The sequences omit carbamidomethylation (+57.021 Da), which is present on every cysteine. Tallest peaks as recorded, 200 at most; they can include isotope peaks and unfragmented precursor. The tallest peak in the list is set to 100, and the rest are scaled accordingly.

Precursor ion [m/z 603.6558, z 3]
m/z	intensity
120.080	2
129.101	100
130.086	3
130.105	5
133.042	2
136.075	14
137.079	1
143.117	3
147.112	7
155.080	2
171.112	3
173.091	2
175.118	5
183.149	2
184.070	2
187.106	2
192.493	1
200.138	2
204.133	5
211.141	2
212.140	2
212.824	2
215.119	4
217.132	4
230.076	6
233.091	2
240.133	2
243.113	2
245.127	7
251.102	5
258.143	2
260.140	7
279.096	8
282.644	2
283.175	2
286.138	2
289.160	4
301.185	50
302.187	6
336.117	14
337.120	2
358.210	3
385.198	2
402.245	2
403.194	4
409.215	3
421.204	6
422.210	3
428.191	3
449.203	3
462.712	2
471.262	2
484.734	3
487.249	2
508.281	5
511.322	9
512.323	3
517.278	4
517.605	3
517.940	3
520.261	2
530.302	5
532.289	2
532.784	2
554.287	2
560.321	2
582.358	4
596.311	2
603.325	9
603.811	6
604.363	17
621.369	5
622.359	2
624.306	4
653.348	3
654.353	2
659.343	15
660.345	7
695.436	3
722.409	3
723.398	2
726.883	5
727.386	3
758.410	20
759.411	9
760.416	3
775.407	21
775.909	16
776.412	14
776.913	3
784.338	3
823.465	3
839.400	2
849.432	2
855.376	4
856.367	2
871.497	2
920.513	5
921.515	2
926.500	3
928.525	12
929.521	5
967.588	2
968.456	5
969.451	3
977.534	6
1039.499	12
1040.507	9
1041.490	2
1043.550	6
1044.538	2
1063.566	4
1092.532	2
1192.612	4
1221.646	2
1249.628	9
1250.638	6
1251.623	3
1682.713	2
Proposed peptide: MKPFIEHCALAPLPGK - high, 99%
PTMs: only the fixed ones
Explained intensity: 45%
Bonds covered: 12 of 15
Residues whose order the peaks leave open: M1-K2, C8-A9, P12-L13
What each peak is: 120.080 [imm. F] | 129.101 [y(1)-H2O] | 130.086 [y(1)-NH3] | 130.105 [y(1)-H2O M+1] | 133.042 [imm. C(cam)] | 147.112 [y(1)] | 187.106 [y(2)-NH3] | 204.133 [y(2)] | 243.113 [b(2)-NH3] | 260.140 [b(2)] | 283.175 [y(3)-H2O] | 301.185 [y(3)] | 302.187 [y(3) M+1] | 358.210 [int PFI] | 487.249 [int PFIE] | 511.322 [y(5)] | 512.323 [y(5) M+1] | 517.278 [y(14)^3] | 532.289 [y(10)^2] | 582.358 [y(6)] | 624.306 [int PFIEH] | 653.348 [y(12)^2] | 695.436 [y(7)] | 726.883 [y(13)^2] | 727.386 [y(13)^2 M+1] | 775.407 [y(14)^2] | 775.909 [y(14)^2 M+1] | 776.412 [y(14)^2 M+2] | 776.913 [y(14)^2 M+3] | 784.338 [int PFIEHC] | 926.500 [y(9)] | 1063.566 [y(10)] | 1192.612 [y(11)]

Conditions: The peptides come from proteins digested with trypsin. MS/MS on Orbitrap Exploris 480, fragmentation by HCD.